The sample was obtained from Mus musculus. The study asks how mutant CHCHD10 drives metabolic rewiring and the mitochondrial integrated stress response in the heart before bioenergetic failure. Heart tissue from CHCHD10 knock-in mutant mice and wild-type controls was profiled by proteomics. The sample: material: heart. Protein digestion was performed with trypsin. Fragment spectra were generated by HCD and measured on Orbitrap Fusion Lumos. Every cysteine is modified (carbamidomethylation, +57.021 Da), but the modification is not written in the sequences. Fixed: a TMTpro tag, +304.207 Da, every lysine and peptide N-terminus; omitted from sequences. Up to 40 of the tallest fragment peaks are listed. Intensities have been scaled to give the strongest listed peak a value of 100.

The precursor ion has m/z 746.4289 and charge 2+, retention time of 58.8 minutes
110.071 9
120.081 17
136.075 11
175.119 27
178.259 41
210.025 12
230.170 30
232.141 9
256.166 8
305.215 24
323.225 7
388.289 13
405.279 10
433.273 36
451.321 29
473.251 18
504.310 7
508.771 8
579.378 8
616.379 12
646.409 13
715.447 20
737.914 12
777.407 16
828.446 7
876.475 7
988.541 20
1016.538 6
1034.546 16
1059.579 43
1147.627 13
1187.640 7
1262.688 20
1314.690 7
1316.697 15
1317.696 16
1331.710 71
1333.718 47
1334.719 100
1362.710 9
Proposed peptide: QAGSEVSALLGR
Match confidence: confident
Competing matches: n/a
Modified residues: only the fixed ones | Molecular formula: C57[13C]7H111N17[15N]2O21 | Calculated mass: 1490.8377 Da | Error: +3.7 ppm | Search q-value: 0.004 | Source protein: ATP synthase F(1) complex catalytic subunit beta, mitochondrial (Atp5f1b, P56480) | Termini: one end was not made by the enzyme
Assigned peaks: y1 +R at 175.119 | y2 +G at 232.141 | y6 at 616.379 | y7 +V at 715.447 | y10 +GSE at 988.541 | y11 +A at 1059.579 | b1 +Q at 433.273 | b2 +A at 504.310 | b5 +GSE at 777.407 | b6 +V at 876.475 | b8 +SA at 1034.546 | b9 +L at 1147.627 | b8-18 at 1016.538 | a1 at 405.279 | parent-17^2 at 737.914 | intact tag at 305.215